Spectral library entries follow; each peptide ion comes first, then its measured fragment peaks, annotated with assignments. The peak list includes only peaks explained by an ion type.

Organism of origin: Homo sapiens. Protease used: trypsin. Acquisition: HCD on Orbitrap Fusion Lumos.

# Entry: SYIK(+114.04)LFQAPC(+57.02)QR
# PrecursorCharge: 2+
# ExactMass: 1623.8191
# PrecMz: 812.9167
251.103 (445) (b2)
560.260 (633) (y4)
631.304 (548) (y5)
759.353 (380) (y6)
906.427 (917) (y7)
1019.505 (999) (y8)
ID confidence: almost certain

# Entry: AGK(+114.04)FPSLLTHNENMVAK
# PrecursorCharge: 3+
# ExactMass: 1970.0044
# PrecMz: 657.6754
201.121 (41) (y2-NH3)
218.149 (108) (y2)
298.176 (50) (int(PSL))
317.219 (46) (y3)
371.204 (326) (b3)
471.730 (59) (y8^2+)
518.273 (196) (b4)
522.252 (53) (y9^2+)
614.990 (126) (y15^3+)
678.846 (52) (y12^2+)
718.374 (64) (y13-H2O^2+)
718.867 (119) (y13-NH3^2+)
727.379 (999) (y13^2+)
762.393 (48) (b13^2+)
791.906 (82) (y14-H2O^2+)
800.913 (589) (y14^2+)
805.389 (98) (y7)
942.450 (140) (y8)
1043.494 (188) (y9)
1156.584 (65) (y10)
ID confidence: almost certain

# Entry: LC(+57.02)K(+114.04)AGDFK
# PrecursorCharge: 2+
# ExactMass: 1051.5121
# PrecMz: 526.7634
129.102 (382) (y1-H2O)
274.124 (411) (b2)
294.181 (999) (y2)
537.266 (462) (y5)
759.337 (393) (b6)
779.409 (520) (y6)
939.447 (354) (y7)
ID confidence: almost certain